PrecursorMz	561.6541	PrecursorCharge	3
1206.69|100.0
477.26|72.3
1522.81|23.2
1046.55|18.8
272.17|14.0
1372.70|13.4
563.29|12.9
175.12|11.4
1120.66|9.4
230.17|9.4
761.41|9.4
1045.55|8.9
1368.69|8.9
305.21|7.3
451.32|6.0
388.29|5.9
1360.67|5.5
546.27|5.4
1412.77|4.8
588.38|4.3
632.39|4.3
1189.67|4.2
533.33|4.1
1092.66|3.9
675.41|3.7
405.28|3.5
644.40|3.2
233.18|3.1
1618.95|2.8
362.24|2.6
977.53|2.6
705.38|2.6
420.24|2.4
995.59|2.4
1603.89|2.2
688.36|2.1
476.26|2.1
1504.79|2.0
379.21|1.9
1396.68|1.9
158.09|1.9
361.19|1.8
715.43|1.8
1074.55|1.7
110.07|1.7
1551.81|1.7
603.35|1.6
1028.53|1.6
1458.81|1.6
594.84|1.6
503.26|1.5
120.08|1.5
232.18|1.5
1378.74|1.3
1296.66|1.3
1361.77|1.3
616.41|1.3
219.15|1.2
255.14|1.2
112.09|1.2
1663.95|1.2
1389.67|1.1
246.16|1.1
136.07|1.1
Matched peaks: y8 = 1206.69 | b2 = 477.26 | y5 = 563.29 | y1 = 175.12 | b5 = 1120.66 | intact tag = 305.21 | y5-NH3 = 546.27 | y8-NH3 = 1189.67 | a5 = 1092.66 | int. PNK[TMTpro] = 644.40 | b1 = 362.24 | y6 = 995.59 | b4 = 688.36 | y3 = 379.21 | y1-NH3 = 158.09 | y8-H2O^2 = 594.84 | Imm-F = 120.08 | b8 = 1361.77 | Imm-R-NH3 = 112.09
Possible sequences:
1) [TMTpro]-GDPNK[TMTpro]PSGFR (prob. 0.99)
Mods: a TMTpro tag on the N-terminus and a TMTpro tag on K5 | Formula: C62[13C]14H121N17[15N]4O21 | Theoretical neutral mass: 1681.9397 Da | Error: +0.5 ppm | Matched intensity: 56% | Bond coverage: 7 of 9 | Protein's organism: Mus musculus | Measured neutral mass: 1681.940 Da | Order not shown by the fragments: P3-N4, P6-S7

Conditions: organism=Mus musculus. Experimental condition: strain: C57BL/6J; genotype: wild type; mixed in run: ages 6, 15, 24 and 30 months. The digestion used trypsin. Mass spectrometer used: Orbitrap Fusion Lumos.